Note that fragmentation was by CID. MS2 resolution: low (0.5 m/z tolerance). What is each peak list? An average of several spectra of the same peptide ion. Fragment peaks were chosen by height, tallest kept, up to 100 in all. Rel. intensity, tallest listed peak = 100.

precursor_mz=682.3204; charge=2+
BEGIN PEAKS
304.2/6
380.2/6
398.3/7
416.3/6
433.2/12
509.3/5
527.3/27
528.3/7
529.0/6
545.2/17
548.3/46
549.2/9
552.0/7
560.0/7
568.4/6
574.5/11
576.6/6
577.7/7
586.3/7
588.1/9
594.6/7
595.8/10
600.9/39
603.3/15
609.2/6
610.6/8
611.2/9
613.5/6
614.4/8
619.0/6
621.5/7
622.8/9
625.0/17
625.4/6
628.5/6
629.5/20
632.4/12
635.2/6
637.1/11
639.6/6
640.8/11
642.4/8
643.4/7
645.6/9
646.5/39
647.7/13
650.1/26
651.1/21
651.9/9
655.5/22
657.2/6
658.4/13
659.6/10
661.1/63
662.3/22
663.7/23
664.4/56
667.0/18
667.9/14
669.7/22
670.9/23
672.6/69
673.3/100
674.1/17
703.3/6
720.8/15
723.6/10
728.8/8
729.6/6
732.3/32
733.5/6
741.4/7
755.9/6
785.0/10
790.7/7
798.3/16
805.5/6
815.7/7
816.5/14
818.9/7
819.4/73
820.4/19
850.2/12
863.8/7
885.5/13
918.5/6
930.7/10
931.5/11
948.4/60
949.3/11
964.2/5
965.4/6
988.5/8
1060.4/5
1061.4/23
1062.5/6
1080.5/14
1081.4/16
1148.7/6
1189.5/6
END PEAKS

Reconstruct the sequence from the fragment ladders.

Precursor m/z = 682.3204, charge = 2+, neutral mass = 1362.626 Da.

y series | from C-terminus | start H2O + H+ (19.018):
y2 304.2: +285.2 = a gap that may be E + R, or V + W (this step gives no order)
y3 433.2: +129.0 = E
y4 548.3: +115.1 = D
y5 661.1: +112.8 = L/I
y6 732.3: +71.2 = A
y7 819.4: +87.1 = S
y8 948.4: +129.0 = E
y9 1061.4: +113.0 = L/I
Delta mass, final y ion to intact peptide (MH+): 302.2 = residues not identified by this step

In the b series, reading runs from the N-terminus and begins at a proton (1.007):
b ion 545.2: +544.2 = residues not identified by this step
b ion 632.4: +87.2 = S
b ion 703.3: +70.9 = A
b ion 816.5: +113.2 = L/I
b ion 931.5: +115.0 = D
b ion 1060.4: +128.9 = E
b ion 1189.5: +129.1 = E
Last b ion to MH+ minus water: 156.1 = R

The steps fix [302.2 Da]LESALDEER, where a mass stands for residues that they leave open. Each L may be isoleucine.

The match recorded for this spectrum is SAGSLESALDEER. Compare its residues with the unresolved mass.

- SAGS: calculated 302.123, observed 302.2
Its calculated mass is 1362.626 Da, and the precursor gives 1362.626.

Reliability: near certain, 99%
Matched peaks:
m/z 304.2: y2
m/z 398.3: b5-H2O
m/z 433.2: y3
m/z 527.3: b6-H2O
m/z 528.3: b6-H2O isotope
m/z 545.2: b6
m/z 548.3: y4
m/z 549.2: y4 isotope
m/z 603.3: y11++
m/z 632.4: b7
m/z 661.1: y5
m/z 673.3: prec-H2O++
m/z 703.3: b8
m/z 732.3: y6
m/z 798.3: b9-H2O
m/z 816.5: b9
m/z 819.4: y7
m/z 820.4: y7 isotope
m/z 931.5: b10
m/z 948.4: y8
m/z 949.3: y8 isotope
m/z 1060.4: b11
m/z 1061.4: y9
m/z 1062.5: y9 isotope
m/z 1189.5: b12